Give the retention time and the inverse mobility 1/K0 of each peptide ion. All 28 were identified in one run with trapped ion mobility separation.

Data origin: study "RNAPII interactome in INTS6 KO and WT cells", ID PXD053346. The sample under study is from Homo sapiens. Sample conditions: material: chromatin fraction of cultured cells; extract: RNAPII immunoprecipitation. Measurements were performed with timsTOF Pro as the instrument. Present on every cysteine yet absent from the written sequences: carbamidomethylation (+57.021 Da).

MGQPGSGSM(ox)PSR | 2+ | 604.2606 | 6.7 min | 0.838
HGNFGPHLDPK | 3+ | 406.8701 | 10.7 min | 0.766
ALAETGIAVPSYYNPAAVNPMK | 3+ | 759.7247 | 33.1 min | 0.972
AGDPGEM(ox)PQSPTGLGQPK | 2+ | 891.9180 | 14.4 min | 1.042
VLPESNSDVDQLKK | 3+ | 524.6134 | 14.2 min | 0.789
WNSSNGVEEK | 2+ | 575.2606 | 9.5 min | 0.852
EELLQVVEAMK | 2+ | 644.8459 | 36.3 min | 0.923
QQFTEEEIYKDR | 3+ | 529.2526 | 16.9 min | 0.796
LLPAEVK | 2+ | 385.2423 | 15.6 min | 0.760
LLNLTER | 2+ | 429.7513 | 19.9 min | 0.774
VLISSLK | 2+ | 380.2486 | 19.2 min | 0.747
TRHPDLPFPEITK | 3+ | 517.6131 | 23.0 min | 0.805
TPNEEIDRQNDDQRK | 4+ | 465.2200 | 6.6 min | 0.726
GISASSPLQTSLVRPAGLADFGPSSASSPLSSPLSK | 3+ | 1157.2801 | 36.8 min | 1.110
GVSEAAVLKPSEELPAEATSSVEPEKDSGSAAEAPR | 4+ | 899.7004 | 24.0 min | 1.007
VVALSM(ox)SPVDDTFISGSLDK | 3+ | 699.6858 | 33.4 min | 0.925
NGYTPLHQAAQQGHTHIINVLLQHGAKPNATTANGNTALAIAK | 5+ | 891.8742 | 25.2 min | 1.025
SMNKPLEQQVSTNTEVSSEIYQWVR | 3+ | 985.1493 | 33.9 min | 1.001
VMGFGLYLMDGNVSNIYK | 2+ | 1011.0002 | 42.2 min | 1.187
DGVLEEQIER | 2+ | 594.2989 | 20.4 min | 0.855
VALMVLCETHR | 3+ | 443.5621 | 23.7 min | 0.765
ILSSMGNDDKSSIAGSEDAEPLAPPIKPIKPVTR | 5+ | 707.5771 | 24.9 min | 0.948
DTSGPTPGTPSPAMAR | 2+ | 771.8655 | 15.4 min | 0.974
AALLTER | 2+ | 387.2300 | 13.8 min | 0.754
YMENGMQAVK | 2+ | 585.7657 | 14.2 min | 0.879
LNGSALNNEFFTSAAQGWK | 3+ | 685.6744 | 34.9 min | 0.932
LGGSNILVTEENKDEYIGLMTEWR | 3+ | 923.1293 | 37.1 min | 0.980
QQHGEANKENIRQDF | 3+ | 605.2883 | 10.8 min | 0.811